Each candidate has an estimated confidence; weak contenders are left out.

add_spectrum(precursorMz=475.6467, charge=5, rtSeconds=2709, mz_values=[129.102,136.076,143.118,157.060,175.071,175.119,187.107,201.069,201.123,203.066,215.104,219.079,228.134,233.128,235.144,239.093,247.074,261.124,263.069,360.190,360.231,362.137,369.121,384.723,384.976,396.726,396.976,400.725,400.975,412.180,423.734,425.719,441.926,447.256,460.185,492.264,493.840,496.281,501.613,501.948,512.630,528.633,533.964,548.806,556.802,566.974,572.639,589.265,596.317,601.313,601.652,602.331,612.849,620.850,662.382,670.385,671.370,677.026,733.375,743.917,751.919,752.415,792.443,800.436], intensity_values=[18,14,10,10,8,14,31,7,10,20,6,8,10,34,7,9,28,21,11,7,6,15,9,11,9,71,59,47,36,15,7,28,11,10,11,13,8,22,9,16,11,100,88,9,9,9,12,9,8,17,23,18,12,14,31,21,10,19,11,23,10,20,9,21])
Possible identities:
  M[Oxidation]DVGGLSDPYVKIHLMQNGKR, probability 99%
Formula: C102H168N30O31S2
Residues whose order the peaks leave open: M1-D2, G4-L6, Q17-N18, G19-K20
Marked peaks:
- y1, 175.119
- y3, 360.231
- y5, 602.331
- y6, 733.375
- y7(2+), 423.734
- y8(2+), 492.264
- y9(2+), 548.806
- y10(2+), 612.849
- y11(2+), 662.382
- y11(3+), 441.926
- y12(2+), 743.917
- y12(3+), 496.281
- y13(2+), 792.443
- y13(3+), 528.633
- y14(3+), 566.974
- b2, 263.069
- b3, 362.137
- b6, 589.265
- b5-CH4SO, 412.180
- int GGL, 228.134
- int PYV, 360.190
- Imm-Y, 136.076

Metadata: Sample origin: Homo sapiens. The proteins were cleaved with trypsin. MS2 fragmentation method: HCD.